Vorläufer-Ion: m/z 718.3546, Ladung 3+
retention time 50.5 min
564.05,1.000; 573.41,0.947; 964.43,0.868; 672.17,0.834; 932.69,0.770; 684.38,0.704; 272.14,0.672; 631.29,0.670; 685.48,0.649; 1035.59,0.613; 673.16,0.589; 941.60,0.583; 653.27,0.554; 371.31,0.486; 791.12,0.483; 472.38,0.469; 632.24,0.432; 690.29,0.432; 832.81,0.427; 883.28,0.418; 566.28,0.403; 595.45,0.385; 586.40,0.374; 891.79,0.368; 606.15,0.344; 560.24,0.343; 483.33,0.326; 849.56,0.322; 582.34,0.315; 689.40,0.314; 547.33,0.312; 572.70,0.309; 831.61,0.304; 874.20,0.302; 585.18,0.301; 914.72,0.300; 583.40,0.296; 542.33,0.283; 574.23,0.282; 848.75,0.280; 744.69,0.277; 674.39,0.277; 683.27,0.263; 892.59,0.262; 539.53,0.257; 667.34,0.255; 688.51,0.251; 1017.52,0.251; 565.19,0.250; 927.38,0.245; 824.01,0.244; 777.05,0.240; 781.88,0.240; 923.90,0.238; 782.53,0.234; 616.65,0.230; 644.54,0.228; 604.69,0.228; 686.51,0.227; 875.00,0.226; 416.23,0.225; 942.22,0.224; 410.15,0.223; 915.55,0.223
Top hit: GKDPNATFTSVADFETTVPR - very strong, 99%
Modified residues: none
Calculated mass: 2152.0437 Da
Precursor mass error: -0.8 ppm
Explained intensity: 32%
Neutral mass: 2152.042 Da
Peak identities: 272.14 y2 | 371.31 y3 | 472.38 y4 | 573.41 y5 | 849.56 y7 | 964.43 y8 | 1035.59 y9 | 927.38 y17²⁺ | 684.38 b7 | 416.23 b8²⁺ | 595.45 b12²⁺ | 791.12 b15²⁺ | 941.60 b18²⁺ | 1017.52 y9-H2O | 777.05 y14-H2O²⁺ | 667.34 b7-NH3 | 574.23 y5 iso1

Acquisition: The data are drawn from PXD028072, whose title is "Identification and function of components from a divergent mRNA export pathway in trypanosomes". The sample derives from Trypanosoma cruzi Dm28c. Conditions of this sample: strain: Dm28c; genotype: wild type. Proteins were digested with trypsin. The peptides were measured on LTQ Orbitrap XL ETD. Fragment tolerance: 0.5 m/z.